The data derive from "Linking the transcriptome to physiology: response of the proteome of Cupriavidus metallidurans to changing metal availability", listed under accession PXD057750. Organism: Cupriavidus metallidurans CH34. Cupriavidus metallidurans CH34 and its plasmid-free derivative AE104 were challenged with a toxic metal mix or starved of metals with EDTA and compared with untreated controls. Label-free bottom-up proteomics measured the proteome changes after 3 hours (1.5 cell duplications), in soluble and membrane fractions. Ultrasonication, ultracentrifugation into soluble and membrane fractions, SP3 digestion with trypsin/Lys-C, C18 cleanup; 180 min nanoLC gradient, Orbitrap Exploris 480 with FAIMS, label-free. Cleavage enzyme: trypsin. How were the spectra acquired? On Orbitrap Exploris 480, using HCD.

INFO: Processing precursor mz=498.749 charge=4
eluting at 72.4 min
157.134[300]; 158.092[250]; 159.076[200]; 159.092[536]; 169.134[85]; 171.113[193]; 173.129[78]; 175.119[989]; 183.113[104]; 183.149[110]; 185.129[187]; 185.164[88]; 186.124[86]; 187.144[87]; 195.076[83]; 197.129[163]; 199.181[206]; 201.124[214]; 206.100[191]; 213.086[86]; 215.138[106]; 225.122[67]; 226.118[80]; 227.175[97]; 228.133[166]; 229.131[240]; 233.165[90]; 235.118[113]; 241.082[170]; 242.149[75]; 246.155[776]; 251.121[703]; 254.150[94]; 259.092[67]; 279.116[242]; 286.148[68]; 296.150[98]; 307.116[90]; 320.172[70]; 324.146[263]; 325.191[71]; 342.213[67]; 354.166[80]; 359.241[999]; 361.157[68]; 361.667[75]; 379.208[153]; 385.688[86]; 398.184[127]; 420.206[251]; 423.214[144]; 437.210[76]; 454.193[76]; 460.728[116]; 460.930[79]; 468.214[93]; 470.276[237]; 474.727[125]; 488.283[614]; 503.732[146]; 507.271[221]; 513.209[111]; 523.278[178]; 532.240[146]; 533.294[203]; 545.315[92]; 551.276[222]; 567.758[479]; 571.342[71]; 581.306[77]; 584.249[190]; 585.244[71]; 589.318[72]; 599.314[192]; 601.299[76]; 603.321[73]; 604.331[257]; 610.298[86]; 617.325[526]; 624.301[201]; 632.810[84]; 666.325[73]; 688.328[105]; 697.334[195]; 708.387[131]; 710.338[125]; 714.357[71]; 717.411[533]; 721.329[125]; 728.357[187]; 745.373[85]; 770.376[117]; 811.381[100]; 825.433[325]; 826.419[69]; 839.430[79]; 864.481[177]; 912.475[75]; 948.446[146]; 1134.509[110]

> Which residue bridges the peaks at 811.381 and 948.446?
Observed 137.065, residue mass 137.059, matched to histidine (H).

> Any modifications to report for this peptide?
Yes, it bears deamidation on N9.

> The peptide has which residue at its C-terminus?
R (arginine).

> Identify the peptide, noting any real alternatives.
GAVWHPYHN(deam)ALQEELAR - very high

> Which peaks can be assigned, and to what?
359.241 -> y3+; 175.119 -> y1+; 246.155 -> y2+; 488.283 -> y4+; 159.092 -> imm W; 617.325 -> y5+; 567.758 -> b10++; 157.134 -> internal AL-CO; 324.146 -> internal WH; 158.092 -> y1-NH3+; 229.131 -> y2-NH3+; 470.276 -> y4-H2O+; 551.276 -> b5+; 624.301 -> b11++; 697.334 -> internal PYHN(deam)AL; 171.113 -> internal AV; 599.314 -> y5-H2O+; 584.249 -> internal PYHN(deam)A; 728.357 -> y6-NH3+; 185.129 -> internal AL; 523.278 -> a5+; 241.082 -> internal EE-H2O; 228.133 -> b3+; 948.446 -> b8+; 532.240 -> b9++; 423.214 -> internal VWH; 398.184 -> internal HPY; 474.727 -> b8++; 235.118 -> internal HP; 513.209 -> internal PYHN(deam); 1134.509 -> b10+; 688.328 -> b12++; 811.381 -> b7+; 296.150 -> internal WH-CO; 745.373 -> y6+; 437.210 -> internal HN(deam)AL; 912.475 -> y8-NH3+; 242.149 -> internal LQ; 259.092 -> internal EE; 342.213 -> y3-NH3+

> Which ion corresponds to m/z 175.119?
m/z 175.119 is assigned as y1+, that is, the last residue (R), charge 1+.

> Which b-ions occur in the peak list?
b3, b5, b7, b8, b9, b10, b11 and b12.

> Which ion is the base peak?
Peak m/z 359.241 -> y3+: the last 3 residues (LAR), charge 1+.